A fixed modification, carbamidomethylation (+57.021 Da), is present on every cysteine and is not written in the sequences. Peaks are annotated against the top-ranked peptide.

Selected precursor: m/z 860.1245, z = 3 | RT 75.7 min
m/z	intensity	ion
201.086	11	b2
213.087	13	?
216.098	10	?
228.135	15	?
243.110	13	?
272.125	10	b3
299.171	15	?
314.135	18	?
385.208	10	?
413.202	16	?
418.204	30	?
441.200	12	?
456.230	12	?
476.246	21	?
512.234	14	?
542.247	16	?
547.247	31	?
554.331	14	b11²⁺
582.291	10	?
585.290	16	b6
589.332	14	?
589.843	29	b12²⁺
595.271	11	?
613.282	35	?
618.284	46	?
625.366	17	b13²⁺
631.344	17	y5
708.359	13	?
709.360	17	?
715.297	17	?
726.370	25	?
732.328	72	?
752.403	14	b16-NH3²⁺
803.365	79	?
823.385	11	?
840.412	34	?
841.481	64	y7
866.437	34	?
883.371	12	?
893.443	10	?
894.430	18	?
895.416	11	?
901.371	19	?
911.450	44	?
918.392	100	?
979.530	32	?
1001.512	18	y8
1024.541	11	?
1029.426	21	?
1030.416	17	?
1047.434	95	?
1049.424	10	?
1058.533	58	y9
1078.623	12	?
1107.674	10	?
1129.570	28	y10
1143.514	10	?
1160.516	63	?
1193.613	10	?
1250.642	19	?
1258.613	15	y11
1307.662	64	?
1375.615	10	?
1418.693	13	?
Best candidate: EAAAELKPLIAAAAEAGCPINQELK (98%)
Molecular formula: C112H188N30O37S
Precursor error: +1.7 ppm
Share of listed intensity explained: 20%
Bond coverage: 12 of 24
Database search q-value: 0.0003
From protein: Pyruvate:ferredoxin (Flavodoxin) oxidoreductase (nifJ, D8DWJ0)
Residues: 935-959
Protein's organism: Segatella baroniae

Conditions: Sample: Segatella baroniae B14. The sample: strain: B14; material: cells; medium: M2-B. enzyme=trypsin. MS instrument: Q Exactive HF | fragmentation: HCD.